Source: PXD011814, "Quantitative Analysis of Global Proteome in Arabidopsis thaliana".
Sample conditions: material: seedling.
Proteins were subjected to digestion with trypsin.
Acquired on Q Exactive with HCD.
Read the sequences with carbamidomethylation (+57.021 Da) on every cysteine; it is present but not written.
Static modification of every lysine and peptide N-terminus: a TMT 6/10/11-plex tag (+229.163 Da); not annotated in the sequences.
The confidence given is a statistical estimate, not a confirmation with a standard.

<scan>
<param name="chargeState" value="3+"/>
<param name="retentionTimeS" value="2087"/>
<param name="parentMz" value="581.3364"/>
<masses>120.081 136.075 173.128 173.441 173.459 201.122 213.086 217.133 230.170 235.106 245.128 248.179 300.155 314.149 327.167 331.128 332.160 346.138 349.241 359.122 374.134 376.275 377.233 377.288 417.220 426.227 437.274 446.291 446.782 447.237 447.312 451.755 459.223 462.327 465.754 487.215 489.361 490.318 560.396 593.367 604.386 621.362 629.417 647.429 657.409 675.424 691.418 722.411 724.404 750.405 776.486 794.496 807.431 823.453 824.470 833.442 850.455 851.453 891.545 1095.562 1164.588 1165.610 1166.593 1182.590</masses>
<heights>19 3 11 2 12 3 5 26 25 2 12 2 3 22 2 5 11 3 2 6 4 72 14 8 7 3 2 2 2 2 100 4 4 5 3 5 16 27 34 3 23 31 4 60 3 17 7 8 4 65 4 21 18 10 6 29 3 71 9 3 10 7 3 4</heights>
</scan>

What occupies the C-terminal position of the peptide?
K, that is, lysine.

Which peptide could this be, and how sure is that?
FIMETPFSLAK (0.99)

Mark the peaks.
120.081 (Imm-F), 173.128 (internal SL-CO), 201.122 (internal SL), 217.133 (internal PF-CO), 230.170 (tag ion), 235.106 (internal FS), 245.128 (internal PF), 314.149 (internal PFS-H2O), 332.160 (internal PFS), 349.241 (a1), 376.275 (y1), 437.274 (y6-H2O++), 447.312 (y2), 462.327 (a2), 490.318 (b2), 560.396 (y3), 593.367 (a3), 621.362 (b3), 629.417 (y4-H2O), 647.429 (y4), 722.411 (a4), 750.405 (b4), 776.486 (y5-H2O), 794.496 (y5), 823.453 (a5), 833.442 (b5-H2O), 851.453 (b5), 891.545 (y6), 1095.562 (b7), 1164.588 (b8-H2O)

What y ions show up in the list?
y1, y2, y3, y4, y5 and y6.